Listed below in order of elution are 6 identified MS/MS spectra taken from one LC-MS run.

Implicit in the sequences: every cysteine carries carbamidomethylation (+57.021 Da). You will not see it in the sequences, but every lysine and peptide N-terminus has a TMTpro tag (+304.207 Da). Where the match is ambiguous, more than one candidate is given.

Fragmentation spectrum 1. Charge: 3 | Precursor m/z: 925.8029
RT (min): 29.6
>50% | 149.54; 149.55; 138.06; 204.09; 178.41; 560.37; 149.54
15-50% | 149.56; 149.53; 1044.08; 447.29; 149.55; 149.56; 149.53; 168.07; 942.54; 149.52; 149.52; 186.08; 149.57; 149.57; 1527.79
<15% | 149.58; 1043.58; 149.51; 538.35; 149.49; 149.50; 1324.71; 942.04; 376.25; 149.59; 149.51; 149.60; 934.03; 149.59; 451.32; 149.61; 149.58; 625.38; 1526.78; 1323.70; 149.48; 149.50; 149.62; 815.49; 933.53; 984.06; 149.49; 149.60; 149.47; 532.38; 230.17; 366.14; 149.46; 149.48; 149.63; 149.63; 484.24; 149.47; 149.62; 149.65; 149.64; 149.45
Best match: AAIPSALDTN[+892.3172]SSK
Confidence: 0.90
Matched intensity: 33% | Bond coverage: 7 of 12 | Order not shown by the fragments: P4-A6, L7-N10
Matched peaks: 451.32 [y1], 538.35 [y2], 625.38 [y3], 1323.70 [y10], 376.25 [b1], 447.29 [b2], 560.37 [b3], 815.49 [b6], 532.38 [a3], 138.06 [oxonium HexNAc fragment], 168.07 [oxonium HexNAc-2H2O], 186.08 [oxonium HexNAc-H2O], 204.09 [oxonium HexNAc], 366.14 [oxonium HexHexNAc], 942.04 [Y0^2], 1043.58 [Y1^2], 484.24 [int(PSALD)], 942.54 [Y0^2+i], 1324.71 [y10+i]

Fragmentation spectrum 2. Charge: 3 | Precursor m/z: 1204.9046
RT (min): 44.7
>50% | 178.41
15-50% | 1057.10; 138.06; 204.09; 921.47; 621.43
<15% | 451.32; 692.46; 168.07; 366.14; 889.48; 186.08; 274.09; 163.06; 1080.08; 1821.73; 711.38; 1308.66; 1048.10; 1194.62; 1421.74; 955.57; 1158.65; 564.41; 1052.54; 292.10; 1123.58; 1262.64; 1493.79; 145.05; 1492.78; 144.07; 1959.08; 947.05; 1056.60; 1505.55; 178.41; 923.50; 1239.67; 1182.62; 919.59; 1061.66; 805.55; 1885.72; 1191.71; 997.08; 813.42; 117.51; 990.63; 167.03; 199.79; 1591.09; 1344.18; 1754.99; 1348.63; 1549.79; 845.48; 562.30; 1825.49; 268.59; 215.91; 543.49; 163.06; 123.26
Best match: NSTIEAANLAGLK plus an N-glycan near 1703 Da; its composition is open
Confidence: 0.90
Matched peaks: 451.32 [y1], 564.41 [y2], 621.43 [y3], 692.46 [y4], 805.55 [y5], 919.59 [y6], 990.63 [y7], 1061.66 [y8], 138.06 [oxonium HexNAc fragment], 144.07 [oxonium HexNAc fragment], 168.07 [oxonium HexNAc-2H2O], 186.08 [oxonium HexNAc-H2O], 204.09 [oxonium HexNAc], 366.14 [oxonium HexHexNAc], 955.57 [Y0^2], 1057.10 [Y1^2], 1158.65 [Y2^2], 1239.67 [Y3^2]

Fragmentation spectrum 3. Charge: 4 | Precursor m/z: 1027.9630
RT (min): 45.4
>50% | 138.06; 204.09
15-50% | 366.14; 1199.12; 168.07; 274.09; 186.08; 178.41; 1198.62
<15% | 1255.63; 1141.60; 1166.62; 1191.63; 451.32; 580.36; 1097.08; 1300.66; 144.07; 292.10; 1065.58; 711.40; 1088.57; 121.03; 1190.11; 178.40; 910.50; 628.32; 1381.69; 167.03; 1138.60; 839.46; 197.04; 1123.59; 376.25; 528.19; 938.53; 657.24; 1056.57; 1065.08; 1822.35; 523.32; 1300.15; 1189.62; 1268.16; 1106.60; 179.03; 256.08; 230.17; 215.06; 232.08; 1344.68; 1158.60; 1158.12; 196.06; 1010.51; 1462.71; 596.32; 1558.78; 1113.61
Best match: AFN[+1913.6770]STLPTM[+15.9949]AQMEK isolated at M+2
Confidence: 0.90
Matched intensity: 82% | Bond coverage: 8 of 13 | Order not shown by the fragments: N3-L6, P7-M9
Matched peaks: 451.32 [y1], 580.36 [y2], 711.40 [y3], 839.46 [y4], 910.50 [y5], 1255.63 [y8], 628.32 [y8^2], 376.25 [b1], 523.32 [b2], 938.53 [b6], 1191.63 [y8-64], 596.32 [y8-64^2], 138.06 [oxonium HexNAc fragment], 144.07 [oxonium HexNAc fragment], 168.07 [oxonium HexNAc-2H2O], 186.08 [oxonium HexNAc-H2O], 204.09 [oxonium HexNAc], 274.09 [oxonium NeuAc-H2O], 292.10 [oxonium NeuAc], 366.14 [oxonium HexHexNAc], 528.19 [oxonium Hex2HexNAc], 657.24 [oxonium HexHexNAcNeuAc], 1097.08 [Y0^2], 1198.62 [Y1^2], 1300.15 [Y2^2], 1199.12 [Y1^2+i], 1300.66 [Y2^2+i]

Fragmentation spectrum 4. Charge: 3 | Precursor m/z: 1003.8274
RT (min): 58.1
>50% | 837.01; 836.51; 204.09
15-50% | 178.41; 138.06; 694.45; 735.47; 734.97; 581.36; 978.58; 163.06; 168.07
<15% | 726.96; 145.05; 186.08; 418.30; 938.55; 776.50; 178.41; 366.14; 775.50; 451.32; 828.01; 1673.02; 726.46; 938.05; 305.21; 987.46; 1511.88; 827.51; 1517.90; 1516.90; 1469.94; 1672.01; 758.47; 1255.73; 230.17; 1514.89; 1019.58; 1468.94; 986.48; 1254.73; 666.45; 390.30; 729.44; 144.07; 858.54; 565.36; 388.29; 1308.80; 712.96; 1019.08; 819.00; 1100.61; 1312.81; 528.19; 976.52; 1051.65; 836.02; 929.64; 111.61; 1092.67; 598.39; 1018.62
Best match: IYIPLN[+1540.5285]K
Confidence: 0.90
Matched intensity: 69% | Bond coverage: 5 of 6 | Order not shown by the fragments: P4-L5
Matched peaks: 451.32 [y1], 565.36 [y2], 775.50 [y4], 1051.65 [y6], 418.30 [b1], 581.36 [b2], 694.45 [b3], 1018.62 [b6], 758.47 [y4-17], 390.30 [a1], 666.45 [a3], 138.06 [oxonium HexNAc fragment], 144.07 [oxonium HexNAc fragment], 168.07 [oxonium HexNAc-2H2O], 186.08 [oxonium HexNAc-H2O], 204.09 [oxonium HexNAc], 366.14 [oxonium HexHexNAc], 528.19 [oxonium Hex2HexNAc], 734.97 [Y0^2], 836.51 [Y1^2], 938.05 [Y2^2], 1019.08 [Y3^2], 1468.94 [Y0], 1672.01 [Y1], 305.21 [tag ion], 735.47 [Y0^2+i], 837.01 [Y1^2+i], 938.55 [Y2^2+i], 1019.58 [Y3^2+i], 1469.94 [Y0+i], 1673.02 [Y1+i]

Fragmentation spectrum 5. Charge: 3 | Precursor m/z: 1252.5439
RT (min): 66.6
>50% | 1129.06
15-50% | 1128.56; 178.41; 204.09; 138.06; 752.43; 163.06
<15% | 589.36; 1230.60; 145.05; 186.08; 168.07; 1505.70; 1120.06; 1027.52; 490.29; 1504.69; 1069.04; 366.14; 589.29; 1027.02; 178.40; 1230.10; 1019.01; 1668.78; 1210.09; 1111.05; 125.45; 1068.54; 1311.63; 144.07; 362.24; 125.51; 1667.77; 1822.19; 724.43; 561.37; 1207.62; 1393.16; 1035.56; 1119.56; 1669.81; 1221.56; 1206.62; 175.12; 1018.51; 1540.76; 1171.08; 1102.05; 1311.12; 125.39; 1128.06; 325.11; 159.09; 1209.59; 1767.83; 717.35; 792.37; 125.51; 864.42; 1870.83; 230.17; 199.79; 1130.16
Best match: GQVYPWGNWFQPN[+1702.5813]R
Confidence: 0.90
Matched intensity: 65% | Bond coverage: 7 of 13 | Order not shown by the fragments: P5-W6, G7-N8, W9-N13
Matched peaks: 175.12 [y1], 362.24 [b1], 490.29 [b2], 589.36 [b3], 752.43 [b4], 1035.56 [b6], 1206.62 [b8], 561.37 [a3], 724.43 [a4], 138.06 [oxonium HexNAc fragment], 144.07 [oxonium HexNAc fragment], 168.07 [oxonium HexNAc-2H2O], 186.08 [oxonium HexNAc-H2O], 204.09 [oxonium HexNAc], 366.14 [oxonium HexHexNAc], 1027.02 [Y0^2], 1128.56 [Y1^2], 1230.10 [Y2^2], 1311.12 [Y3^2], 159.09 [immonium W], 1027.52 [Y0^2+i], 1129.06 [Y1^2+i], 1207.62 [b8+i], 1311.63 [Y3^2+i]

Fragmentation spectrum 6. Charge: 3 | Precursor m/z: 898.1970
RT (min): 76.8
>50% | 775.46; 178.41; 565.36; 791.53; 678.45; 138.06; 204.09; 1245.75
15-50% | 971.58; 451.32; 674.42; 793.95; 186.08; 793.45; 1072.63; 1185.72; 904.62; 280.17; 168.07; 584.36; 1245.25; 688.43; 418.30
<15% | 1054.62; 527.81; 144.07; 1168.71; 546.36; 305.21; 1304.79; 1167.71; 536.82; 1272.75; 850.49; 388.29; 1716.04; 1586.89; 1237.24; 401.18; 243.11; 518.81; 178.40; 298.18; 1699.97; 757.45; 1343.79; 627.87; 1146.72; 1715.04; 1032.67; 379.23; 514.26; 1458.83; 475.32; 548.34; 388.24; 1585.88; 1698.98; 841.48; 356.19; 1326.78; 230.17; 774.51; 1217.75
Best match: LGAQTPVTISANQIILNK plus O-linked sugar of composition HexNAc1 (+203.079 Da), site not determined
Confidence: 0.90
Matched peaks: 451.32 [y1], 565.36 [y2], 678.45 [y3], 791.53 [y4], 904.62 [y5], 1032.67 [y6], 1146.72 [y7], 1217.75 [y8], 1304.79 [y9], 1715.04 [y13], 418.30 [b1], 475.32 [b2], 546.36 [b3], 674.42 [b4], 775.46 [b5], 971.58 [b7], 1072.63 [b8], 1185.72 [b9], 1272.75 [b10], 1343.79 [b11], 1585.88 [b13], 1698.98 [b14], 548.34 [y2-17], 774.51 [y4-17], 757.45 [b5-18], 1054.62 [b8-18], 1167.71 [b9-18], 138.06 [oxonium HexNAc fragment], 144.07 [oxonium HexNAc fragment], 168.07 [oxonium HexNAc-2H2O], 186.08 [oxonium HexNAc-H2O], 204.09 [oxonium HexNAc], 1245.25 [Y0^2], 243.11 [int(NQ)], 280.17 [int(TPV-18)], 298.18 [int(TPV)], 356.19 [int(NQI)], 401.18 [int(SANQ)], 305.21 [tag ion], 1168.71 [b9-18+i], 1586.89 [b13+i], 1699.97 [b14+i], 1716.04 [y13+i]

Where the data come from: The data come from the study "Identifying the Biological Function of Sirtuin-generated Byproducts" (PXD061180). The sample material stems from Homo sapiens. Conditions of this sample: strain: HCT116; material: cell lysate; extract: soluble fraction after 48-58 °C heat gradient; multiplexed treatments: water control, O-acetyl-ADP-ribose, ADP-ribose, nicotinamide, NAD, AMP (1 mM each). Enzyme used for proteolysis: trypsin. How were the spectra acquired? On Orbitrap Fusion Lumos, using HCD.